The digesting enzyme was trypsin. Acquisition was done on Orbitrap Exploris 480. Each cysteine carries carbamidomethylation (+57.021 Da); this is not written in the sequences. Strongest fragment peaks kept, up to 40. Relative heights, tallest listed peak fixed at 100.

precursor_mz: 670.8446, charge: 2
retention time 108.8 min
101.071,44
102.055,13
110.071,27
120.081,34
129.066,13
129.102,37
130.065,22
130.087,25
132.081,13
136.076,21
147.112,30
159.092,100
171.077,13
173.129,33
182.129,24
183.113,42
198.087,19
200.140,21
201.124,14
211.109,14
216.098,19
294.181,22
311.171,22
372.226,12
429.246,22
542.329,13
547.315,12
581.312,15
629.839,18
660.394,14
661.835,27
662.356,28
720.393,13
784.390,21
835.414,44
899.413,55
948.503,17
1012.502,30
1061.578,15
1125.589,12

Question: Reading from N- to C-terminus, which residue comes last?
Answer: Lysine, K.

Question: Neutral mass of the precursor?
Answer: A neutral mass of 1339.675 Da follows from (m/z − 1.00728) × 2.

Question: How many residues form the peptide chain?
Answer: The peptide is 11 residues long.

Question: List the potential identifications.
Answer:
  QSLIDM(ox)ETLFK (very high, 99%)

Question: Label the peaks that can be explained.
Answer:
* 101.071 = a1
* 102.055 = Imm-E
* 120.081 = Imm-F
* 129.102 = y1-18
* 130.087 = y1-17
* 147.112 = y1
* 198.087 = b2-18
* 216.098 = b2
* 294.181 = y2
* 311.171 = b3-18
* 661.835 = precursor-18^2
* 720.393 = y6-64
* 784.390 = y6
* 835.414 = y7-64
* 899.413 = y7
* 948.503 = y8-64
* 1012.502 = y8
* 1125.589 = y9